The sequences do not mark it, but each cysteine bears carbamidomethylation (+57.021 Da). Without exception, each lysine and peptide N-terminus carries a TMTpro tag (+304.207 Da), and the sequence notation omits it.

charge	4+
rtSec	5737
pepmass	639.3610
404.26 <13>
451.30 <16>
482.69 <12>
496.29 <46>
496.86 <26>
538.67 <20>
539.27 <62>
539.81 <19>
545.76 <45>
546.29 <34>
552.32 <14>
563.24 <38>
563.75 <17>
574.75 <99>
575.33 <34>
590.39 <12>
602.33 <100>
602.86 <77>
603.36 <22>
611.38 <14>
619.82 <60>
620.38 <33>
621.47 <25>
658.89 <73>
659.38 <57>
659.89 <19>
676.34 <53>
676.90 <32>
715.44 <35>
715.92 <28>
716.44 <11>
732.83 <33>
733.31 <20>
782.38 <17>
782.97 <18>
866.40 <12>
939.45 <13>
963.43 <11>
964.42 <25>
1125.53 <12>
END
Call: VFSDADGELLIVPEHGGLLLR (high, 90%)
Mods: only the fixed ones; Error: +0.8 ppm; Share of listed intensity explained: 38%; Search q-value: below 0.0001; From protein: Homogentisate 1,2-dioxygenase (hmgA, A0A291Q4I3); Protein positions: 154-174; Organism: Streptomyces formicae; Neutral mass: 2553.415 Da
Marked peaks: y11++ at 602.33, y12++ at 658.89, b10++ at 676.34, y4-H2O+ or y9++ at 496.29, y10++ at 545.76, y13++ at 715.44, b11++ at 732.83, b15++ at 964.42, b12++ at 782.38, y6-NH3+ at 611.38, b6+ at 939.45, b1+ at 404.26, y16++ at 866.40, b8+ at 1125.53

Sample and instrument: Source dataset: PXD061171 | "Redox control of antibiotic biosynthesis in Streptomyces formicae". Taxonomy: Streptomyces formicae. The study examines how the formicamycin biosynthetic gene cluster in Streptomyces formicae is regulated by its pathway-specific regulators, including the redox-sensitive MarR-family repressor ForJ. Whole-cell proteomics compared wild type with a forJ deletion mutant grown on solid medium, using TMT16plex multiplexing with high-pH reversed-phase fractionation. Recorded for this sample: material: whole-cell biomass; medium: SFM agar; time: 5 days growth. Proteolytic enzyme: trypsin. Instrument: Orbitrap Eclipse, CID. Fragment m/z values are accurate only to about 0.5.